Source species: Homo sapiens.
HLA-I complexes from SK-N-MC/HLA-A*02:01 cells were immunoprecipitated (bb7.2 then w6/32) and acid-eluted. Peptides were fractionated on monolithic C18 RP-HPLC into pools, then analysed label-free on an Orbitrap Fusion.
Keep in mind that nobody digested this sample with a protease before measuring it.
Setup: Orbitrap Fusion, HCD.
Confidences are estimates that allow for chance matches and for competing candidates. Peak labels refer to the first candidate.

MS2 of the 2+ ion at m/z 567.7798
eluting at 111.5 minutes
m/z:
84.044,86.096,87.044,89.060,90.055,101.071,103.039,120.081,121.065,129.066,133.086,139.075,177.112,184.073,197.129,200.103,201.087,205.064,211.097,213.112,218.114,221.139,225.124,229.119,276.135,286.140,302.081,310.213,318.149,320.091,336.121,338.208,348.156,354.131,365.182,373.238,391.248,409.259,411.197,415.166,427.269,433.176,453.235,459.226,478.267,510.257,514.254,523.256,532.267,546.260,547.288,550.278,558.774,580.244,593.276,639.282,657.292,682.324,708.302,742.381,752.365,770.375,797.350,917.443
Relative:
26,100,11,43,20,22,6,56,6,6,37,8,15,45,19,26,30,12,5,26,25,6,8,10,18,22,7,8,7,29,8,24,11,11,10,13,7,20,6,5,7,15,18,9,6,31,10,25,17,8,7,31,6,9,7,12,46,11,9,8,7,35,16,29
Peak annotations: 90.055 y1 +A | 218.114 y2 +Q | 365.182 y3 +F | 478.267 y4 +I | 682.324 y6 +GM(ox) | 797.350 y7 +D | 225.124 b2 +(pyro)-QL | 338.208 b3 +L | 453.235 b4 +D | 510.257 b5 +G | 657.292 b6 +M(ox) | 770.375 b7 +I | 917.443 b8 +F | 200.103 y2-H2O | 201.087 y2-NH3 | 348.156 y3-NH3 | 639.282 b6-H2O | 752.365 b7-H2O | 84.044 a1 | 197.129 a2 | 310.213 a3 | 742.381 a7 | 558.774 p-H2O^2+ | 205.064 int(GM(ox)) | 229.119 int(LD) | 276.135 int(FQ) | 286.140 int(LDG) | 318.149 int(GM(ox)I) | 320.091 int(DGM(ox)) | 433.176 int(LDGM(ox)) | 86.096 immonium L/I | 101.071 immonium Q | 120.081 immonium F
Putative IDs:
  (pyro)-QLLDGM(ox)IFQA (firm, 99%)
Theoretical neutral mass: 1133.5427 Da | Intensity explained: 63% | Backbone bonds with an ion: 8 of 9 | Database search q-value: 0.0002 | Protein match: WASH complex subunit 4 (WASHC4, Q2M389) | Residues: 254-263 | Measured neutral mass: 1133.545 Da